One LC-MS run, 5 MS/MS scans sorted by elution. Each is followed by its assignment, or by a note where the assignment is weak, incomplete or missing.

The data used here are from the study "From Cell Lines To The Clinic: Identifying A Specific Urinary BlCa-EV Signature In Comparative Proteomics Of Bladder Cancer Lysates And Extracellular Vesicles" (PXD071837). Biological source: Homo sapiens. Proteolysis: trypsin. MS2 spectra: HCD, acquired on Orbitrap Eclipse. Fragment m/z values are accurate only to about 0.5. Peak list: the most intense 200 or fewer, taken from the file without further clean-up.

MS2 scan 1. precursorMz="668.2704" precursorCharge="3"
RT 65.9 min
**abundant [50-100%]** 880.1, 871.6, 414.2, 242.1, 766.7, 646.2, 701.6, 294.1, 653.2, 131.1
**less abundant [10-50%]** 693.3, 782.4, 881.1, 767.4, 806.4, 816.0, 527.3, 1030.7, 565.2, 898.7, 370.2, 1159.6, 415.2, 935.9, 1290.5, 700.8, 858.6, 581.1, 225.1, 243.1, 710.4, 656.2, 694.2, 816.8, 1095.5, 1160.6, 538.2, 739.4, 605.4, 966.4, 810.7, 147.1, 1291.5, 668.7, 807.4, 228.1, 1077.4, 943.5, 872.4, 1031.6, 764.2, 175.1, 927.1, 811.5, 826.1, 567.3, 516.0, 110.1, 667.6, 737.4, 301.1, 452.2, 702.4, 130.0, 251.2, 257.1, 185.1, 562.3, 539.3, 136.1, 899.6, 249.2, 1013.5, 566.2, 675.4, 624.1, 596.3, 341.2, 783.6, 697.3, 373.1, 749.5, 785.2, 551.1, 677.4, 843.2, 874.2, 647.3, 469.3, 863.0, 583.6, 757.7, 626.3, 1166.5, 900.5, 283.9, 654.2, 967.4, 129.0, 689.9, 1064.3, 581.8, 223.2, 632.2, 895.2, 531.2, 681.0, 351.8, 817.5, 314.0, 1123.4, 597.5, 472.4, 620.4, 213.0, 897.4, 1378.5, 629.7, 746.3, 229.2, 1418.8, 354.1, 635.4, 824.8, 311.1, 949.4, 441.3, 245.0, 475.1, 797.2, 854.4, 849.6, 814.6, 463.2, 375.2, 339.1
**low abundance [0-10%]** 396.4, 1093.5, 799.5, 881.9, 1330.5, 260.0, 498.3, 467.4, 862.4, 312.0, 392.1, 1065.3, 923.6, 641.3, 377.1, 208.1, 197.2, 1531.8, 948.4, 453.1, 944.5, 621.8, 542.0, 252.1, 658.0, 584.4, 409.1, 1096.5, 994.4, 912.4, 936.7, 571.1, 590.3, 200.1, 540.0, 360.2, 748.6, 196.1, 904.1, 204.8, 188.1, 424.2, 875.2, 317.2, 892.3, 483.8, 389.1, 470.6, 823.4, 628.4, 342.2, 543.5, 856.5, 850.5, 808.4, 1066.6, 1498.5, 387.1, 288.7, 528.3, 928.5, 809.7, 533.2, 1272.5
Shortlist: not identified

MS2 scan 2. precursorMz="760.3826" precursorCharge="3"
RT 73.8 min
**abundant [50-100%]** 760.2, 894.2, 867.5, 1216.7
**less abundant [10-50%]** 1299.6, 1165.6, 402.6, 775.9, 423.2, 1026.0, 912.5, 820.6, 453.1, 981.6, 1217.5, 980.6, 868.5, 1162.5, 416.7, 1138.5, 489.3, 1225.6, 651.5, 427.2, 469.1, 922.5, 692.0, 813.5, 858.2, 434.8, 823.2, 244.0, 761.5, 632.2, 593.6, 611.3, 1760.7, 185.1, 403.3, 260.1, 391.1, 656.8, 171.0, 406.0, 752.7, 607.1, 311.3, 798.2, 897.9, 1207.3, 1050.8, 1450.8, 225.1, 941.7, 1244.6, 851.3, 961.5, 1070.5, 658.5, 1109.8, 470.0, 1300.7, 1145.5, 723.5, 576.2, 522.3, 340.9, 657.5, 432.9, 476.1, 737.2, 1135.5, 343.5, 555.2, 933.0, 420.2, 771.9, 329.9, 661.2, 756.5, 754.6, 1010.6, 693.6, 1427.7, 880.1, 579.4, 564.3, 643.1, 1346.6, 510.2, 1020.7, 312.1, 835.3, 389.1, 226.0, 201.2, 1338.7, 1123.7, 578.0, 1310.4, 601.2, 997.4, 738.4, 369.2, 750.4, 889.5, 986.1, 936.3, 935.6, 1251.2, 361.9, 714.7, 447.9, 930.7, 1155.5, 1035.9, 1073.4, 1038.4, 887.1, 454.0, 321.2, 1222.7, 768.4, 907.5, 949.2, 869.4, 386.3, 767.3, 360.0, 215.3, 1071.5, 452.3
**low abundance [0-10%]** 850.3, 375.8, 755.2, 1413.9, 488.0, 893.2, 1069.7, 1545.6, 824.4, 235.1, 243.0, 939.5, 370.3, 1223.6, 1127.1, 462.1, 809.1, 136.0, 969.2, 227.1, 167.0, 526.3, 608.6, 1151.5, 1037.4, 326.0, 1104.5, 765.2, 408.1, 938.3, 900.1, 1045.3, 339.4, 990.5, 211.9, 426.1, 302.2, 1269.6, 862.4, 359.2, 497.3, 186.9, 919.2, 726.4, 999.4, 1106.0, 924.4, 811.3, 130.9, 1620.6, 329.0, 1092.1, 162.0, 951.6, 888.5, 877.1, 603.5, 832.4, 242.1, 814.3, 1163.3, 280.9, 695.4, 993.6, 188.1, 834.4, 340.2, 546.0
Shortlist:
#1 NPQREEIIGN(+0.98)GEQQYVYLK - 98%
Chemical formula: C100H155N27O34; Calculated monoisotopic mass: 2278.1230 Da; Share of listed intensity explained: 13%; Species: Homo sapiens
Identified fragments:
ion	m/z
y3	423.2
y4	522.3
y6	813.5
y7	941.7
y8	1070.5
y9++	564.3
y11	1299.6
b7	867.5
b8	980.6
b9	1037.4
b12	1338.7
b17++	1010.6
y2-H2O	242.1
y17-H2O++ or y17-NH3++	1026.0
imm. Y	136.0
y6 M+1	814.3
b7 M+1	868.5
y8 M+1	1071.5
y11 M+1	1300.7

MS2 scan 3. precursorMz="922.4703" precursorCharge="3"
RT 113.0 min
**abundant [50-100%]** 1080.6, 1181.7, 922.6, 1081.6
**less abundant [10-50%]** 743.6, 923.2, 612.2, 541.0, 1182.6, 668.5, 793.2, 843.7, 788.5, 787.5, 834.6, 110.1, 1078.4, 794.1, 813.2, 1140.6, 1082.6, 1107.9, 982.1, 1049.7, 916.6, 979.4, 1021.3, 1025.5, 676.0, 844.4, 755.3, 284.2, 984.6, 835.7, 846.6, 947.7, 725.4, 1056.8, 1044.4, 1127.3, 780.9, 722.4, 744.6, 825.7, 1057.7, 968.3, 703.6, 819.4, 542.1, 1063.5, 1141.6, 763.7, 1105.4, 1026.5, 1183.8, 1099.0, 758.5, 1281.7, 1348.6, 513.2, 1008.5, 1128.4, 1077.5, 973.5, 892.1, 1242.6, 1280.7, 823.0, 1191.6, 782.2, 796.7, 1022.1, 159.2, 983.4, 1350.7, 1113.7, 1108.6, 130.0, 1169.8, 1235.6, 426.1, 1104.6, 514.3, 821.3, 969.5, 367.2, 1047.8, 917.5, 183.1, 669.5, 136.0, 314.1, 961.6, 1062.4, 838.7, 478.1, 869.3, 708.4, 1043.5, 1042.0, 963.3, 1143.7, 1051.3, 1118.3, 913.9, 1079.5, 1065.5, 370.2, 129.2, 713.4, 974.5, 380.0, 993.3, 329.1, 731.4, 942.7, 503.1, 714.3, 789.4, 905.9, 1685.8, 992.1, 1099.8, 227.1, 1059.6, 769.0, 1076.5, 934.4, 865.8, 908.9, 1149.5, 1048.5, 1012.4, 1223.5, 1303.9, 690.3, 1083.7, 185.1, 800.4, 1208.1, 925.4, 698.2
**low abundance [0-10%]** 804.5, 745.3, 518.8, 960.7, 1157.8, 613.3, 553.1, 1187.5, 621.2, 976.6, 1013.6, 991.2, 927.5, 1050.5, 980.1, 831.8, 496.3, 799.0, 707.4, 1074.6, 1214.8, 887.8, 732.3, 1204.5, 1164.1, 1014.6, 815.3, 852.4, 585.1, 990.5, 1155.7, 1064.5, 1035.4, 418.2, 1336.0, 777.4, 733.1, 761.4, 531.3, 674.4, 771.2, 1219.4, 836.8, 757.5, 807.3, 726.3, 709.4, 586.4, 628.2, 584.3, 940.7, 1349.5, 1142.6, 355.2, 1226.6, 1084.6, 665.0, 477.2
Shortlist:
#1 PGETQVISYEMLHVTPPMSPPDVLK - 99%
Chemical formula: C124H197N29O38S2; Calculated monoisotopic mass: 2764.3816 Da; Share of listed intensity explained: 27%; Species: Homo sapiens
Identified fragments:
ion	m/z
y6	668.5
y9	983.4
y10	1080.6
y10++	541.0
y11	1181.7
y12	1280.7
y18++	1021.3
y20++	1127.3
b3	284.2
b5	513.2
b6	612.2
b7	725.4
b10	1104.6
b11	1235.6
b12	1348.6
b13++	743.6
b14++	793.2
b15	1685.8
b15++	843.7
b16++	892.1
b17++	940.7
b19++	1049.7
b15-H2O++	834.6
imm. H	110.1
imm. Y	136.0
b6 M+1	613.3
y6 M+1	669.5
b7 M+1	726.3
y10 M+1	1081.6
y11 M+1	1182.6
b12 M+1	1349.5

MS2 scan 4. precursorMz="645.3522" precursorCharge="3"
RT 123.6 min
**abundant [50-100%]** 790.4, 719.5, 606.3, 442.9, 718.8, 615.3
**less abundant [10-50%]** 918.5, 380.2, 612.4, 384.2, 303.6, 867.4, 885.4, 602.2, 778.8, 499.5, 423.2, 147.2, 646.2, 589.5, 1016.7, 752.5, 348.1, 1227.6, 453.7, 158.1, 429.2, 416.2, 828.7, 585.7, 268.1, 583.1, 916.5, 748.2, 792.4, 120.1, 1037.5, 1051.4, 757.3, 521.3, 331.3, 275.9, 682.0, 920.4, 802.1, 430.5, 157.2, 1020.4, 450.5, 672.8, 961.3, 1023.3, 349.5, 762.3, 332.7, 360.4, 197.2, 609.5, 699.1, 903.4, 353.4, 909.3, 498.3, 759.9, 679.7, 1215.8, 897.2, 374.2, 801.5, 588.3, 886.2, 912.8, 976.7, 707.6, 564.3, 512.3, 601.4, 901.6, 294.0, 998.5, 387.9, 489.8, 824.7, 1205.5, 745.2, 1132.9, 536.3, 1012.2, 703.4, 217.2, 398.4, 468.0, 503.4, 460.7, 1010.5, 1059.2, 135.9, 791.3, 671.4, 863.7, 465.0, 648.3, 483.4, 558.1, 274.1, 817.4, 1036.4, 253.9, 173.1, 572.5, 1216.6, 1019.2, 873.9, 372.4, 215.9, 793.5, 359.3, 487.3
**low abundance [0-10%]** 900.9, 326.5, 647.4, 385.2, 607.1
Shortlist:
#1 QGVITMDGTLQALAQIFK - 99%
Chemical formula: C86H144N22O26S; Calculated monoisotopic mass: 1933.0343 Da; Share of listed intensity explained: 21%; Species: Homo sapiens
Identified fragments:
ion	m/z
y1	147.2
y2	294.0
y5	606.3
y6	719.5
y7	790.4
y8	918.5
y13++	718.8
b5	499.5
b10	1016.7
b6-H2O	612.4
a2	158.1
b9 or y17++	903.4
imm. F	120.1
y5 M+1	607.1
y7 M+1	791.3

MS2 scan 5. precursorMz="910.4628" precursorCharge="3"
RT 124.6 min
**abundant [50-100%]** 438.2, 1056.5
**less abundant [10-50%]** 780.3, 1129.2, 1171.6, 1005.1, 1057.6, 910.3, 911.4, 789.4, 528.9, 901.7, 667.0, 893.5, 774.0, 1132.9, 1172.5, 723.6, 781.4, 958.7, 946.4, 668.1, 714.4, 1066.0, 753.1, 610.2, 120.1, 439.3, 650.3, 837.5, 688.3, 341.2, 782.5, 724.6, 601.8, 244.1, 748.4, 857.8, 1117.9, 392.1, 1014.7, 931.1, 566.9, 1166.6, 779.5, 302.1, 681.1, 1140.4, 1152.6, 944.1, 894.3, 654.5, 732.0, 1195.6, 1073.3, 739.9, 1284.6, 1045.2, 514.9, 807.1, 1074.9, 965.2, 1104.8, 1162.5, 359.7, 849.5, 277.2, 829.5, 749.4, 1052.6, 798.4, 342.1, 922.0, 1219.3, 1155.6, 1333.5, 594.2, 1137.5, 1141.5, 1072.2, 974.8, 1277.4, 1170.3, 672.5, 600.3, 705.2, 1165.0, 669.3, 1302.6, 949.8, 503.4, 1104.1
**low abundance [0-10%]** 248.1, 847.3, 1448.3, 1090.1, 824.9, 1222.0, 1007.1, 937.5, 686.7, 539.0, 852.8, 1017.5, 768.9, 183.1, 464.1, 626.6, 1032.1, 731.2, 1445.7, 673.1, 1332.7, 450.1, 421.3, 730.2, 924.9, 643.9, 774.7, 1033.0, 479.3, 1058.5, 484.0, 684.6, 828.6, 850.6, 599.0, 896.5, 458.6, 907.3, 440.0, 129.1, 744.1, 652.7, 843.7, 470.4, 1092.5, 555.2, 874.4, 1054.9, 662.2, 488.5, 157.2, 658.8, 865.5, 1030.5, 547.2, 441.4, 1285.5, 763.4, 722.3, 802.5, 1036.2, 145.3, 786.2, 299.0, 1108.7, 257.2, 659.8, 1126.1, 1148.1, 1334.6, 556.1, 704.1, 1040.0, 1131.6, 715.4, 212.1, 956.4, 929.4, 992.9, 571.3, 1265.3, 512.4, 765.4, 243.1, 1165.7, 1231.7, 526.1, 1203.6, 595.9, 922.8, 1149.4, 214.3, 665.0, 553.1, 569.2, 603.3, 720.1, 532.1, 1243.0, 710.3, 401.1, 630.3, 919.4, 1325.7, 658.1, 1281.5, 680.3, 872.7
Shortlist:
#1 GMDSRPPMAIFELLDYIVNEPPPK - 99%
Chemical formula: C124H193N29O36S2; Calculated monoisotopic mass: 2728.3604 Da; Share of listed intensity explained: 21%; Species: Homo sapiens
Identified fragments:
ion	m/z
y2	244.1
y3	341.2
y4	438.2
y7	780.3
y8	893.5
y10	1171.6
y11	1284.6
y16++	929.4
y20++	1170.3
b5	547.2
b11	1203.6
b12	1332.7
b12++	667.0
b13	1445.7
y1-H2O	129.1
y7-NH3	763.4
b10++ or y9++	528.9
b15++ or y14++	837.5
y9 or b10	1056.5
imm. F	120.1
y4 M+1	439.3
y7 M+1	781.4
y8 M+1	894.3
y10 M+1	1172.5
y11 M+1	1285.5